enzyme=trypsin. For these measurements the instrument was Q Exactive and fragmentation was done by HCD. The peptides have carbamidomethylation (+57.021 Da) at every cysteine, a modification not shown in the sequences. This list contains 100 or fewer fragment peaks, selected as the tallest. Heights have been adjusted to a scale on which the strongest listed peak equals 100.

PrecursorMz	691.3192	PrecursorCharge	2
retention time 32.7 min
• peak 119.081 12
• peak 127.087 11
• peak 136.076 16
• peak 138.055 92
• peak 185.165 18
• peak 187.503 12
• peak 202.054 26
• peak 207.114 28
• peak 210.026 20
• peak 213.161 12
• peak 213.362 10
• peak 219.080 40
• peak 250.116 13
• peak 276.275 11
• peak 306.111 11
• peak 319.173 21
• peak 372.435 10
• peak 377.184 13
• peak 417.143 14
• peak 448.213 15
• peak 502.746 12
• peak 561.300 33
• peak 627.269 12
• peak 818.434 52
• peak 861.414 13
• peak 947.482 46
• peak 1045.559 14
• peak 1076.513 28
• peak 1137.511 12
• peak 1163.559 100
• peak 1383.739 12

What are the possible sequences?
{"AM[Oxidation]SEEGTVLEGSR": "99%"}

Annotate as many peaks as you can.
319.173 y(3)
448.213 y(4)
561.300 y(5)
818.434 y(8)
947.482 y(9)
1076.513 y(10)
1163.559 y(11)
219.080 b(2)
306.111 b(3)
417.143 b(4)-H2O
185.165 int(VL-CO)
213.161 int(VL)